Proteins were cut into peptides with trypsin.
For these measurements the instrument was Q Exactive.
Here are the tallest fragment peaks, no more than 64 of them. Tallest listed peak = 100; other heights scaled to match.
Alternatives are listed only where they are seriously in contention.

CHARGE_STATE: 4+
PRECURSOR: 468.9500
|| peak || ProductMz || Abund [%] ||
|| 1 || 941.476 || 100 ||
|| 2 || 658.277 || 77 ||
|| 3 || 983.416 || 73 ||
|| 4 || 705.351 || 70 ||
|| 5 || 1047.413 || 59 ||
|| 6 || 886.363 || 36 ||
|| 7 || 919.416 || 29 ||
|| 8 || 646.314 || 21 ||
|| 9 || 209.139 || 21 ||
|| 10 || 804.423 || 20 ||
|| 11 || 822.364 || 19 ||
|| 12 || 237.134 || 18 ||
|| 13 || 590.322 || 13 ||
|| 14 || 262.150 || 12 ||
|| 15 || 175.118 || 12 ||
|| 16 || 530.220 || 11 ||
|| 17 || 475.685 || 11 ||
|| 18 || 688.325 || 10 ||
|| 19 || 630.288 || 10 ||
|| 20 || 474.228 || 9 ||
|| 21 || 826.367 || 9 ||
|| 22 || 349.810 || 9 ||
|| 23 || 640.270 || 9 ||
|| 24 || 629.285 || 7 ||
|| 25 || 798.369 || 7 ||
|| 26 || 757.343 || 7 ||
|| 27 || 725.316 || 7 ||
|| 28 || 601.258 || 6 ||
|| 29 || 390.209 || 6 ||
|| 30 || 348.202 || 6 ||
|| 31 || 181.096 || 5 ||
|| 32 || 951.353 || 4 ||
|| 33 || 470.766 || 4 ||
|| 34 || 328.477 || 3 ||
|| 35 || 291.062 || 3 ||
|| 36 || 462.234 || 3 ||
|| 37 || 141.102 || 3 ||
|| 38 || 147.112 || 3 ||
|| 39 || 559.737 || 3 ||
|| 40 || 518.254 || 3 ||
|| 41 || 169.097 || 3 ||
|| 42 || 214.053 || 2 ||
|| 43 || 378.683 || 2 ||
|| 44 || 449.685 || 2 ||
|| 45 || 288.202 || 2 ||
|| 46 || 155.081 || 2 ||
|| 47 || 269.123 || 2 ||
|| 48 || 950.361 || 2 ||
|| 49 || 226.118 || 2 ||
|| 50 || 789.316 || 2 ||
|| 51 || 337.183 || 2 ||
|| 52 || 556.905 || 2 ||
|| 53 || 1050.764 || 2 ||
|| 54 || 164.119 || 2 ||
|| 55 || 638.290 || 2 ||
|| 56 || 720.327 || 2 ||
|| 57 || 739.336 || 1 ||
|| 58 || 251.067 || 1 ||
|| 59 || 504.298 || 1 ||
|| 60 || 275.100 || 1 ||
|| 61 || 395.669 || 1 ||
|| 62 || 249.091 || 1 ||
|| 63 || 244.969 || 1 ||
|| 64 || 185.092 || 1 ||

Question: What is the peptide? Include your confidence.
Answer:
1. ERDEAGPAPPC[Carbamidomethyl]M[Oxidation]M[Oxidation]HSR	0.99

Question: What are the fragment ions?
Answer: y1 = 175.118, internal AGP = 226.118, y2 = 262.150, b2-NH3 = 269.123, y8+++ = 349.810, y7++ = 475.685, b4 = 530.220, b5 = 601.258, y5-CH4SO = 629.285, b6-H2O = 640.270, b6 = 658.277, y6-CH4SO = 789.316, a8 = 798.369, b8 = 826.367, y7-CH4SO = 886.363, y7 = 950.361, y8-CH4SO = 983.416, y8 = 1047.413